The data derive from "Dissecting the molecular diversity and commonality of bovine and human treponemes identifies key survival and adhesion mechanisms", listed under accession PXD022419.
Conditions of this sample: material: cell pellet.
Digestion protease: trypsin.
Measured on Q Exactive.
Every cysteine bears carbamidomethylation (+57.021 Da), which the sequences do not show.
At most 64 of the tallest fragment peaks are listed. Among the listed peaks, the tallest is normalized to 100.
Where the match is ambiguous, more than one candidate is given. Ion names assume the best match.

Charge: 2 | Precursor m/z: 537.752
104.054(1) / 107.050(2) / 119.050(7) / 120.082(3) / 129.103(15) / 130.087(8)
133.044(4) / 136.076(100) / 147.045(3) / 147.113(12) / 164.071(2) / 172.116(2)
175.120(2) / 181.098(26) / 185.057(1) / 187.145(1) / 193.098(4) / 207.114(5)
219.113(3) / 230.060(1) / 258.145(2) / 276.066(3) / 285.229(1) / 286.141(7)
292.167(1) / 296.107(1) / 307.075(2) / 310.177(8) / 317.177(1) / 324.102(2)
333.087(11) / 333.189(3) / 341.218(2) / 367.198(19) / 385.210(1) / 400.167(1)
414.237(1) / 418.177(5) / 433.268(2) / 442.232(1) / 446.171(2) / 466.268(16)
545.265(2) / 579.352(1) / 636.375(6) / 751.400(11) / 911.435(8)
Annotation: [(129.103, "y1-H2O"), (130.087, "y1-NH3"), (133.044, "imm. C(cam)"), (136.076, "imm. Y"), (147.113, "y1"), (276.066, "int. CD"), (286.141, "int. DGI"), (292.167, "y2-H2O"), (296.107, "a2"), (310.177, "y2"), (324.102, "b2"), (333.087, "int. CDG"), (367.198, "y3"), (385.210, "int. DGIV"), (446.171, "int. CDGI"), (466.268, "y4"), (579.352, "y5"), (636.375, "y6"), (751.400, "y7"), (911.435, "y8")]
Best candidate: YCDGIVGYK [0.99]
Modified residues: only the fixed ones
Formula: C48H71N11O15S
Intensity explained: 73%
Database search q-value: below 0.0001
Observed mass: 1073.489 Da